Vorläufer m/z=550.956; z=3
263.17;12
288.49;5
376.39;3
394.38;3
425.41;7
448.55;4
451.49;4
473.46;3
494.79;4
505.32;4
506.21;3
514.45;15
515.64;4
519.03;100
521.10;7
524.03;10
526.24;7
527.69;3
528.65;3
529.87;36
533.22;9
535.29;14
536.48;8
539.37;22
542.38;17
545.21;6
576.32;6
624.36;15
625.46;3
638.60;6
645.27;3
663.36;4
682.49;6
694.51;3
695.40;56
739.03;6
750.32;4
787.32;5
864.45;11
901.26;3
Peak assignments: 425.41: y3 +HLR, 624.36: y5 +AQ, 394.38: y6²⁺ +Y, 263.17: y6³⁺, 451.49: y7²⁺ +N, 494.79: y8²⁺ +S, 576.32: b3 +[+229.1629]-FAQ, 663.36: b4 +S, 750.32: b5 +S, 864.45: b6 +N, 514.45: b7²⁺ +Y, 682.49: b10²⁺ +AQH, 739.03: b11²⁺ +L, 535.29: y4-H2O, 625.46: y5 13C
Proposed peptide: [+229.1629]-FAQSSNYAQHLR (99%)
Molecular formula: C70[13C]4H112N21[15N]O21 | Matched intensity: 26% | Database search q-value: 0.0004 | Protein's organism: Homo sapiens | Measured neutral mass: 1649.846 Da | Order taken from the database: F1-Q3, A8-Q9

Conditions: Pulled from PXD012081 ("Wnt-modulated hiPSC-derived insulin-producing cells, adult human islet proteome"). Biological source: Homo sapiens. Experimental condition: run type: fraction series; material: hiPSC-derived pancreatic endocrine cells and adult pancreatic islets (mixed in TMT pool); extract: basic pH reversed-phase peptide fraction. The proteins had been digested by trypsin. Fragment spectra were generated by CID and measured on Orbitrap Fusion. Fragment m/z values are accurate only to about 0.5.